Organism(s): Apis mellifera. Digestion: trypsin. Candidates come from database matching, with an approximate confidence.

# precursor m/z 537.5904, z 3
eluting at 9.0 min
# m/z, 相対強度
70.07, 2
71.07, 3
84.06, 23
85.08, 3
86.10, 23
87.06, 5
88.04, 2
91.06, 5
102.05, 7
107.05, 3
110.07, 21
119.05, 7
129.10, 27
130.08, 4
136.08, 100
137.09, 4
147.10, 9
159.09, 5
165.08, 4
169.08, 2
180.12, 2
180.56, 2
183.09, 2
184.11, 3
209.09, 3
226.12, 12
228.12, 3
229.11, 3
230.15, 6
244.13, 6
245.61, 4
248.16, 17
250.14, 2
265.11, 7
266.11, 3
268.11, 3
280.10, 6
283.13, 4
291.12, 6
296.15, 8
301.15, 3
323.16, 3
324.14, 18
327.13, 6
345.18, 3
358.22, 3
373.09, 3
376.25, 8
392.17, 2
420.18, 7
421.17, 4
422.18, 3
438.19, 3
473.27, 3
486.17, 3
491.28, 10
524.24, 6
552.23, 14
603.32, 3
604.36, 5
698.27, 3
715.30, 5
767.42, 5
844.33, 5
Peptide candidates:
1) HWNNYEYIDKTK (prob. 99%)
Elemental formula: C74H103N19O22
Monoisotopic mass: 1609.7525 Da
Precursor mass error: -1.9 ppm
Bond coverage: 9 of 11
From protein: Multiple inositol polyphosphate phosphatase 1 (100578307, A0A7M7G9X0)
Location: 115-126
Protein's organism: Apis mellifera
Observed mass: 1609.749 Da
Peak assignments:
imm Y 136.08
y1-H2O 129.10
imm L/I 86.10
imm H 110.07
b2 324.14
y2 248.16
b4 552.23
y4 491.28
y3 376.25
a2 296.15
b3-H2O 420.18
imm E 102.05
y2-H2O 230.15
internal DK 244.13
y5 604.36
imm W 159.09
y6 767.42
b6 844.33
b5 715.30
y1-NH3 130.08
b4-NH3++ 268.11
internal DKT 345.18
b3 438.19
y4-H2O 473.27
b5-NH3 698.27
y3-NH3++ 180.12